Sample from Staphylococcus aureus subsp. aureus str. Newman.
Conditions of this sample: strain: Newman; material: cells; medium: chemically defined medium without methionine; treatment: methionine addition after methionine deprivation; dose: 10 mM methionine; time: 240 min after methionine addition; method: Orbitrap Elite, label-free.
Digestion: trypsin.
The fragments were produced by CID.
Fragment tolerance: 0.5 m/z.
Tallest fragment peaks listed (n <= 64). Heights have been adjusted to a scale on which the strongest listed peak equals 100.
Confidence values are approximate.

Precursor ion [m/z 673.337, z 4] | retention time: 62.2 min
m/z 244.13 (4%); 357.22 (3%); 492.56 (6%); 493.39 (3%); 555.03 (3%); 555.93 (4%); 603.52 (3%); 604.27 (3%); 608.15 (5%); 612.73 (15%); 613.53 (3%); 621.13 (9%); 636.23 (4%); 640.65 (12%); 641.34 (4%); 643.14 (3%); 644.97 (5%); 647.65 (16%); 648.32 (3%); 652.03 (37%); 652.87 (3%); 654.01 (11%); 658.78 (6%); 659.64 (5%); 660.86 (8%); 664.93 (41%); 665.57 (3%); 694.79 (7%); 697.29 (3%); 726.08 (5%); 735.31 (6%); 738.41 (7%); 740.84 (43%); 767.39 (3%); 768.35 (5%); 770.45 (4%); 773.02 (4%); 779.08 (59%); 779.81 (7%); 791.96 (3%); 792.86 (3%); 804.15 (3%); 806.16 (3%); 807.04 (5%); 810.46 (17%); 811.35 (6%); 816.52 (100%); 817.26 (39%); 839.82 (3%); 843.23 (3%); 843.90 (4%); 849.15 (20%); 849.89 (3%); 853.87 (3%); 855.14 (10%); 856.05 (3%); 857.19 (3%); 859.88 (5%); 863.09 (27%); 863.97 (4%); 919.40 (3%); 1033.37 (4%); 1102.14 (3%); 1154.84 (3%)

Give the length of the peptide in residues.
A total of 22 residues.

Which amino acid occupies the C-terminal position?
Residue: lysine (K).

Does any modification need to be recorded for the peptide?
None to report.

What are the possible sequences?
NEIDHEVRDVNEQFSERPIHVK (prob. 99%)

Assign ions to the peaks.
b2 at 244.13 | b3 at 357.22 | y15-H2O^3 at 612.73 | y10^2 at 621.13 | y16^3 at 652.03 | b12^2 at 726.08 | b6 at 738.41 | y18^3 at 740.84 | y19^3 at 779.08 | y13^2 at 791.96 | y20^3 at 816.52 | b21^3 or y14^2 at 849.15